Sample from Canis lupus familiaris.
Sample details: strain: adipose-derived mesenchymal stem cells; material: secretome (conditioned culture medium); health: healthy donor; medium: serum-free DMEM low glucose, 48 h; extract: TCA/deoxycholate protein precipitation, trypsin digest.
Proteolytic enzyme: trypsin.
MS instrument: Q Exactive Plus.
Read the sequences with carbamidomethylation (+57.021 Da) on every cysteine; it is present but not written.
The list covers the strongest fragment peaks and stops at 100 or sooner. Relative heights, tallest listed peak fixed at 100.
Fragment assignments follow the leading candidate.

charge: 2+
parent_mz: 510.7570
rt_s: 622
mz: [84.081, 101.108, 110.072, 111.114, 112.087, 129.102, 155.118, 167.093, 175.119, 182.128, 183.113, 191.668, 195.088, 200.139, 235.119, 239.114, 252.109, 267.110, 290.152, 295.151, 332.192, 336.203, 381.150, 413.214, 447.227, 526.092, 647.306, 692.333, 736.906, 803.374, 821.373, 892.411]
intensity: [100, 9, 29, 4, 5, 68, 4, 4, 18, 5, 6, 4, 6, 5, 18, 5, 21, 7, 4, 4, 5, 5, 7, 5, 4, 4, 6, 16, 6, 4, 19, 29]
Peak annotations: 175.119: y1 +R | 447.227: y4 +SQG | 692.333: y7 +GTS | 821.373: y8 +E | 892.411: y9 +A | 200.139: b2 +KA | 182.128: b2-H2O | 183.113: b2-NH3 | 101.108: a1 | 84.081: immonium K-NH3 | 112.087: immonium R-NH3
Sequence: KAEGTSSQGR (confidence 99%)
Calculated monoisotopic mass: 1019.4996 Da
Precursor mass error: -0.1 ppm
Matched intensity: 50%
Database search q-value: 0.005